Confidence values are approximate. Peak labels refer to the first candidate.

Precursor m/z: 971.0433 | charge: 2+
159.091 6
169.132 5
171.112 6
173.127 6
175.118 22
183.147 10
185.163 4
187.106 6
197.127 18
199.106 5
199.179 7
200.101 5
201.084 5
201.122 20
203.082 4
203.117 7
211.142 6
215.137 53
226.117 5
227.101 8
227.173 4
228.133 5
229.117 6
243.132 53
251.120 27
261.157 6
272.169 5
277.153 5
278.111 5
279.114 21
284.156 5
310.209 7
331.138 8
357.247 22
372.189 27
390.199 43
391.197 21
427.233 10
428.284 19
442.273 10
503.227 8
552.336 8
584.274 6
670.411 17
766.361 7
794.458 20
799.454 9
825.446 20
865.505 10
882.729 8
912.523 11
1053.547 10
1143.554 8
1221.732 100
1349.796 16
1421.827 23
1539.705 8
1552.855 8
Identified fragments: 169.132 is PV-CO internal, 183.147 is PL-CO internal, 197.127 is PV internal, 199.179 is LL-CO internal, 200.101 is AQ internal, 201.084 is EA internal, 203.082 is MA internal, 211.142 is PL internal, 215.137 is a2, 226.117 is QP internal, 227.173 is LL internal, 243.132 is b2, 251.120 is FM-CO internal, 261.157 is IF internal, 279.114 is FM internal, 310.209 is PVL internal, 357.247 is y3, 372.189 is b3-H2O, 390.199 is b3, 428.284 is y4, 503.227 is b4-H2O, 552.336 is PVLLE internal, 670.411 is y6, 799.454 is y7, 1221.732 is y11, 1349.796 is y12
Rank 1: EIFMAQPVLLELEAPLK - 99%
Elemental formula: C91H149N19O25S; Calculated monoisotopic mass: 1940.0693 Da; Bond coverage: 8 of 16; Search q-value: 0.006

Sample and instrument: The digesting enzyme was trypsin. Instrument | Q Exactive.